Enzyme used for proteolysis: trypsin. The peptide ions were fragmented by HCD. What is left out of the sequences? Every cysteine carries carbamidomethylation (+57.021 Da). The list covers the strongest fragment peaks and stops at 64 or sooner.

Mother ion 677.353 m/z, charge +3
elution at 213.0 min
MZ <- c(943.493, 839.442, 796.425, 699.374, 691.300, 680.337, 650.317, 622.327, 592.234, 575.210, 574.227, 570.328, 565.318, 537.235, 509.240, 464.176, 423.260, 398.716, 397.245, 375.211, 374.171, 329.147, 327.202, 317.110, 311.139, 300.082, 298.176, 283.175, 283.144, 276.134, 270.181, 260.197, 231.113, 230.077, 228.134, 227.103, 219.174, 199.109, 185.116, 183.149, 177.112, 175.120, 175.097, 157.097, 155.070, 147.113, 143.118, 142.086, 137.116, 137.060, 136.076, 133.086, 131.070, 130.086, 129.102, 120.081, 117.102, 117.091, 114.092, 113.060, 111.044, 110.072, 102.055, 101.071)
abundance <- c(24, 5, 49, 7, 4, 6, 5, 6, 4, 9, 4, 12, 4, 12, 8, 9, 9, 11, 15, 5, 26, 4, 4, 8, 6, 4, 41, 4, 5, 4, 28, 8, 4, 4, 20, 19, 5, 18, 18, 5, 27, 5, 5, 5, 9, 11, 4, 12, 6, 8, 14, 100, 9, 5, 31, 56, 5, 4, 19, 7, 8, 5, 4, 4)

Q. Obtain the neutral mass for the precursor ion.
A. M = (m/z − 1.00728) × 3 = 2029.037 Da.

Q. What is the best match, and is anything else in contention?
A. [Acetyl]-VGVVQFSNDVFPEFYLK
How sure: 99%

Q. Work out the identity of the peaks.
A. 101.071 immonium Q | 102.055 immonium E | 114.092 a1+ | 120.081 immonium F | 129.102 y1-H2O+ | 130.086 y1-NH3+ | 136.076 immonium Y | 142.086 b1+ | 147.113 y1+ | 157.097 internal GV | 199.109 b2+ | 227.103 internal PE | 228.134 internal VQ | 230.077 internal ND | 260.197 y2+ | 270.181 a3+ | 276.134 internal QF | 283.144 internal FY-CO | 298.176 b3+ | 311.139 internal FY | 317.110 internal SND | 327.202 internal VVQ | 329.147 internal NDV | 374.171 internal FPE | 397.245 b4+ | 398.716 y6++ | 423.260 y3+ | 464.176 internal FSND | 537.235 internal PEFY | 570.328 y4+ | 650.317 internal PEFYL | 699.374 y5+ | 796.425 y6+ | 943.493 y7+

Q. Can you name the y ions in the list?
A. y1, y2, y3, y4, y5, y6 and y7.

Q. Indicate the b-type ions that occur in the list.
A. b1, b2, b3 and b4.

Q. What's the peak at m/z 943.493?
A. You are looking at y7+ at m/z 943.493, which corresponds to the last 7 residues (FPEFYLK), charge 1+.